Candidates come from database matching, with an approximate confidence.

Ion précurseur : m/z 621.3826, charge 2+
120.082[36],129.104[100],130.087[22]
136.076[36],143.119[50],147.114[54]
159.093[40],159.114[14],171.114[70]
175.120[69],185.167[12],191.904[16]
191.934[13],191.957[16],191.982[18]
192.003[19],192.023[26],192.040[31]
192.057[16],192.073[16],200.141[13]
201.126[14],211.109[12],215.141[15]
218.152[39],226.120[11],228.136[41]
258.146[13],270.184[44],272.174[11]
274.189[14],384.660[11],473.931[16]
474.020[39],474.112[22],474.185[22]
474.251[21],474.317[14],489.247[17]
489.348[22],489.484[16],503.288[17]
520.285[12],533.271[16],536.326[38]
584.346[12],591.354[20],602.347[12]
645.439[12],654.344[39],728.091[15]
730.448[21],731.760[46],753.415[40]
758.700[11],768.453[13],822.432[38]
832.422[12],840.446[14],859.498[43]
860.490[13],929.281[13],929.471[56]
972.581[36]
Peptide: GIVLEKVGVEAK
Probability: 99%
Could also be: none close
Mods: none
Molecular formula: C56H100N14O17
Precursor mass error: +9.3 ppm
Bond coverage: 8 of 11
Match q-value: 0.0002
Observed mass: 1240.751 Da
Residues whose order the peaks leave open: G1-I2, G8-E10
Explained peaks: {"129.104": "y(1)-H2O", "171.114": "b(2)", "147.114": "y(1)", "143.119": "a(2)", "270.184": "b(3)", "859.498": "y(8)", "218.152": "y(2)", "536.326": "y(10)^2", "972.581": "y(9)", "130.087": "y(1)-NH3", "730.448": "y(7)", "503.288": "y(5)", "201.126": "y(2)-NH3", "200.141": "y(2)-H2O", "584.346": "y(6)-H2O", "602.347": "y(6)"}

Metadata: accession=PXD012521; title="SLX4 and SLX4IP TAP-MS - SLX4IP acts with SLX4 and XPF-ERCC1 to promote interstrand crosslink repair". The sample material stems from Homo sapiens. Conditions of this sample: strain: HEK293T; material: cells; treatment: untreated; extract: tandem affinity purification (streptavidin and S-protein beads). The protein sample was treated with trypsin for digestion. Instrument = Q Exactive; fragmentation = HCD.